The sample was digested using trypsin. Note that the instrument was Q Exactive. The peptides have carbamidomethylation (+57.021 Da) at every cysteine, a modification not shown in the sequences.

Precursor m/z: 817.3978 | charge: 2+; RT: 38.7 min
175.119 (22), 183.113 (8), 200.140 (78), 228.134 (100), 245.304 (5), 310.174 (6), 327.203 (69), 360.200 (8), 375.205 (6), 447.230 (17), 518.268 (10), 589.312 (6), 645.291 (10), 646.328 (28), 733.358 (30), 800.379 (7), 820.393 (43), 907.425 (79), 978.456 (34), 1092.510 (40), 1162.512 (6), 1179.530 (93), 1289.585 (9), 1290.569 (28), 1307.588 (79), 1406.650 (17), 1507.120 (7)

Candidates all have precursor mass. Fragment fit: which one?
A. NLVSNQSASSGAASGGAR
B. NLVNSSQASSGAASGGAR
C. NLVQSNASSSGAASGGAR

C, i.e. NLVQSNASSSGAASGGAR. b and y ions matched in the spectrum: 13 for A, 12 for B and 16 for C.

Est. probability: 99%
Fragment assignments: 228.134 [b(2)]; 1179.530 [y(14)]; 1307.588 [y(15)]; 907.425 [y(11)]; 200.140 [a(2)]; 327.203 [b(3)]; 820.393 [y(10)]; 1092.510 [y(13)]; 978.456 [y(12)]; 733.358 [y(9)]; 646.328 [y(8)]; 1290.569 [y(15)-NH3]; 175.119 [y(1)]; 1406.650 [y(16)]; 447.230 [y(5)]; 645.291 [y(15)-H2O(2+)]; 518.268 [y(6)]; 1289.585 [y(15)-H2O]; 360.200 [y(4)]; 1162.512 [y(14)-NH3]; 589.312 [y(7)]; 310.174 [b(3)-NH3]